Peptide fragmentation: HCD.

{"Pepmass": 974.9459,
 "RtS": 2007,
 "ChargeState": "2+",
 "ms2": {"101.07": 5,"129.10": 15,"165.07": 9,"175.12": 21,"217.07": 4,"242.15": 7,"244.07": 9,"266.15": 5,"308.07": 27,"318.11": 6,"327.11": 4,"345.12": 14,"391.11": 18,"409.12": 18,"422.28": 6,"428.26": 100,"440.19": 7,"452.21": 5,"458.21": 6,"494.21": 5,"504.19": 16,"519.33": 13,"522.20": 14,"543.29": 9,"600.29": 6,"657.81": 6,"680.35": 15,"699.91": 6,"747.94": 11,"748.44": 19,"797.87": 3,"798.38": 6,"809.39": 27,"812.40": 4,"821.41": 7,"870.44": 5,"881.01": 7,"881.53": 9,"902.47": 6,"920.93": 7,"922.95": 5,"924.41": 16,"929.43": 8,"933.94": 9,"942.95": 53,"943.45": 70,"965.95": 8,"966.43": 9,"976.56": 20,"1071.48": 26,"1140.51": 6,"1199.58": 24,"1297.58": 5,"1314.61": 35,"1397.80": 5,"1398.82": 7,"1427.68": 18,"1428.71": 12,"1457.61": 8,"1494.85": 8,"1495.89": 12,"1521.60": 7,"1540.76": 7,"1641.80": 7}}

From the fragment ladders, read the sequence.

The precursor, m/z 974.9459 with charge state 2+, has neutral mass 1947.877 Da.

For the y series, read from the C-terminus and start from water plus a proton (19.018):
y1 175.12: +156.10 = R
y ion 428.26: +253.14 = a mass that would fit P + R
y ion 543.29: +115.03 = D
y ion 680.35: +137.06 = H
y ion 809.39: +129.04 = E
y ion 924.41: +115.02 = D
y ion 1071.48: +147.07 = F
y ion 1199.58: +128.10 = K
y ion 1314.61: +115.03 = D
y ion 1427.68: +113.07 = L/I
From the last y ion to the whole peptide (MH+): 521.20 = residues left unassigned

The b ladder begins at 1.007 (a proton) and is read from the N-terminus:
b2 308.07: +307.06 = a mass that would fit C(+57.02) + M(+15.99)
b3 409.12: +101.05 = T
b4 522.20: +113.08 = L/I

Putting the steps together: [307.06]TLLDKFDEHD[253.14]R. This is not a full sequence. L stands for leucine or isoleucine, which have the same mass.

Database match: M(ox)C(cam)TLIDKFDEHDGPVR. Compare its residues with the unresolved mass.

The gap of 307.06 is M(ox)C(cam), calculated 307.066.
The gap of 253.14 is GPV, calculated 253.143.
Total: 1947.882 Da calculated, 1947.877 Da from the precursor.

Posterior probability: 0.99
Fragment assignments: 175.12 y1 | 244.07 b2-CH4SO | 308.07 b2 | 345.12 b3-CH4SO | 391.11 b3-H2O | 409.12 b3 | 428.26 y4 | 458.21 b4-CH4SO | 494.21 a4 | 504.19 b4-H2O | 522.20 b4 | 543.29 y5 | 600.29 y10^2 | 657.81 y11^2 | 680.35 y6 | 809.39 y7 | 812.40 y14-H2O^2 | 821.41 y14^2 | 924.41 y8 | 942.95 precursor-CH4SO^2 | 943.45 precursor-CH4SO^2 iso1 | 965.95 precursor-H2O^2 | 966.43 precursor-NH3^2 | 1071.48 y9 | 1199.58 y10 | 1297.58 y11-NH3 | 1314.61 y11 | 1427.68 y12